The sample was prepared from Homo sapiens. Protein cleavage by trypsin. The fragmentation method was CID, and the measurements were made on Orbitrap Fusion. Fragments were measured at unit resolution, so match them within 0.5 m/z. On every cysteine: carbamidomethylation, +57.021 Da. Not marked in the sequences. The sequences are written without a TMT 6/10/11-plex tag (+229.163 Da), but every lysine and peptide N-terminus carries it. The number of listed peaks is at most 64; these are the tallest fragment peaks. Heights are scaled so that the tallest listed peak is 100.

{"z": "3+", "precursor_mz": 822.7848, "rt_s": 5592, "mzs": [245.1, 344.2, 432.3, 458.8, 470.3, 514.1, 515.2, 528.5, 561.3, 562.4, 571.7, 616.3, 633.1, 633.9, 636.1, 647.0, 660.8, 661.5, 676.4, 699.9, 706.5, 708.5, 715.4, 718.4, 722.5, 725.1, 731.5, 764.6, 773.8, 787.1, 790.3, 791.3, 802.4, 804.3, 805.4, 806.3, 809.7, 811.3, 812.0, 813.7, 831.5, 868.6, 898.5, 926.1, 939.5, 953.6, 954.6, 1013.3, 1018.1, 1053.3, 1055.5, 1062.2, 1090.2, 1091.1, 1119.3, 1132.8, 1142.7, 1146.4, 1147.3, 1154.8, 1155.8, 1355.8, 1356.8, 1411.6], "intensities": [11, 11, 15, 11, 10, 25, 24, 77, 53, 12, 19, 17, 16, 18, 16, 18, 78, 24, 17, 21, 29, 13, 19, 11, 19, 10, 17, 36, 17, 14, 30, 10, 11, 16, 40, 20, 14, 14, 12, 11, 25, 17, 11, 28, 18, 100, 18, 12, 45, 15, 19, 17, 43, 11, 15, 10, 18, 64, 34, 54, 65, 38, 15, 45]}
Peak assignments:
616.3	y5
731.5	y6 +D
802.4	y7 +A
939.5	y8 +H
458.8	b4^2
1142.7	b6 +LI
636.1	b7^2 +Q
699.9	b8^2 +Q
764.6	b9^2 +E
868.6	b11^2 +HA
926.1	b12^2 +D
660.8	b13^3 +Q
1090.2	b15^2 +AE
1146.4	b16^2 +I
898.5	b4-H2O
470.3	y8^2 or y4-H2O
Best match: KAEELIQQEHADQAEIR
Confidence: 0.99
Competing matches: none in contention
Mods: only the fixed ones
Calculated monoisotopic mass: 2465.3280 Da
Precursor error: +1.9 ppm
Intensity explained: 26%
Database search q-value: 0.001
From protein: Interferon-induced protein with tetratricopeptide repeats 2 (IFIT2, P09913)
Organism: Homo sapiens
Precursor neutral mass: 2465.333 Da